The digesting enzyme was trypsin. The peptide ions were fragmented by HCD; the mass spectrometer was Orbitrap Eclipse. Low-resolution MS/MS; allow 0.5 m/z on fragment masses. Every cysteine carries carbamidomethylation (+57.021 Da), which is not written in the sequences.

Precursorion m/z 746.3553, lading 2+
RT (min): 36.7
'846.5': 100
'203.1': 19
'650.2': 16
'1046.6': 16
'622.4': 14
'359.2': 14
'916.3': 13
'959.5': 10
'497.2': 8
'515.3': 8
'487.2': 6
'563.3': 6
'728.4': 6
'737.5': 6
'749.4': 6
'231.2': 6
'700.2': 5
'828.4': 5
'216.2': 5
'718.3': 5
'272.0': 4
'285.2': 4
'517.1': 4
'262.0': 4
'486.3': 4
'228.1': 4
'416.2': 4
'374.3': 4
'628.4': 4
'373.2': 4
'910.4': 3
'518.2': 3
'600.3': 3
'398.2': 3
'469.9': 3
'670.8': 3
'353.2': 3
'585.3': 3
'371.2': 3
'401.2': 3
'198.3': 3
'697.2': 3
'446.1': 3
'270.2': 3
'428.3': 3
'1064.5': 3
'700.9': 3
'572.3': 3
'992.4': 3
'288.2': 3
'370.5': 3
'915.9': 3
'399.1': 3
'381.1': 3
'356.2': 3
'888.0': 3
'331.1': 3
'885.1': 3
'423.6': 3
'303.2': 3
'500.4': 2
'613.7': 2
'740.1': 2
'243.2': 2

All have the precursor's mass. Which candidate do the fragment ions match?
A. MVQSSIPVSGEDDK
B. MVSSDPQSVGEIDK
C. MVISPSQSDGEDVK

A.

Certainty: 99%
Annotated peaks:
  846.5 y8
  203.1 a2
  650.2 y6
  1046.6 y10
  622.4 y12-18^2
  359.2 b3
  959.5 y9
  515.3 b5-18
  563.3 y5
  749.4 y7
  231.2 b2
  828.4 y8-18
  628.4 b6-18
  428.3 b4-18
  331.1 a3